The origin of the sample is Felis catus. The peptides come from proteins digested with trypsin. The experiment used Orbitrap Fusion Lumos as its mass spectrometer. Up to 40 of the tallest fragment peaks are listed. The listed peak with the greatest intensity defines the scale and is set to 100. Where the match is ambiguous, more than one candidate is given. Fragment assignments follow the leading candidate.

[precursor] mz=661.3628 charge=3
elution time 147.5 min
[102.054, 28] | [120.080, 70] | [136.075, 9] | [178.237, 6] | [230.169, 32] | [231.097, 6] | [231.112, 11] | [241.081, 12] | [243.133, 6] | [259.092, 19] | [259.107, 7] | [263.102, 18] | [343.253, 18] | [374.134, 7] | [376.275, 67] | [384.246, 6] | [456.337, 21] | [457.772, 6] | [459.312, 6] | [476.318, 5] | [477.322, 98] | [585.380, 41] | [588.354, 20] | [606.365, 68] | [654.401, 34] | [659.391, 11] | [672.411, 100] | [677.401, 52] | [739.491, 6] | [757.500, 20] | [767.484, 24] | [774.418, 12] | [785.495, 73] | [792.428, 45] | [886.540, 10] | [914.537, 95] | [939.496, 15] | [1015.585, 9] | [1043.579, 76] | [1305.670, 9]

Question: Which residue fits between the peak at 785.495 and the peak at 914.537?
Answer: The match is glutamate (E): gap 129.042, residue mass 129.043.

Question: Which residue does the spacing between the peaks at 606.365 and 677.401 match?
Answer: That is a gap of 71.036, so it matches alanine (A) (residue mass 71.037).

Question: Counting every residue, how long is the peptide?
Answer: Length: 13 residues.

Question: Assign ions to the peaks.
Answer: 102.054 = imm. E; 120.080 = imm. F; 230.169 = intact tag; 231.097 = internal ET; 241.081 = internal EE-H2O; 243.133 = internal IE; 259.092 = internal EE; 263.102 = internal FD; 343.253 = b_1; 376.275 = y_1; 456.337 = b_2; 459.312 = y_2-H2O; 477.322 = y_2; 585.380 = b_3; 588.354 = y_3-H2O; 606.365 = y_3; 654.401 = b_4-H2O; 659.391 = y_4-H2O; 672.411 = b_4; 677.401 = y_4; 757.500 = a_5; 767.484 = b_5-H2O; 774.418 = y_5-H2O; 785.495 = b_5; 792.428 = y_5; 886.540 = a_6; 914.537 = b_6; 939.496 = y_6; 1015.585 = a_7; 1043.579 = b_7; 1305.670 = b_9

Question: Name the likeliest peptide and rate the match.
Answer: [TMT6plex]-LIESIEEFDAETK[TMT6plex] (very strong, 99%)

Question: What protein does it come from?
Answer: 2-amino-3-carboxymuconate-6-semialdehyde decarboxylase (ACMSD, A0ABI7Y5Y0), residues 304 to 316.

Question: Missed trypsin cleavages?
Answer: No missed sites.

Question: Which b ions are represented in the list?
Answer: b1, b2, b3, b4, b5, b6, b7 and b9.

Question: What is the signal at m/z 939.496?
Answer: m/z 939.496 is y_6: the last 6 residues (FDAETK), charge 1+.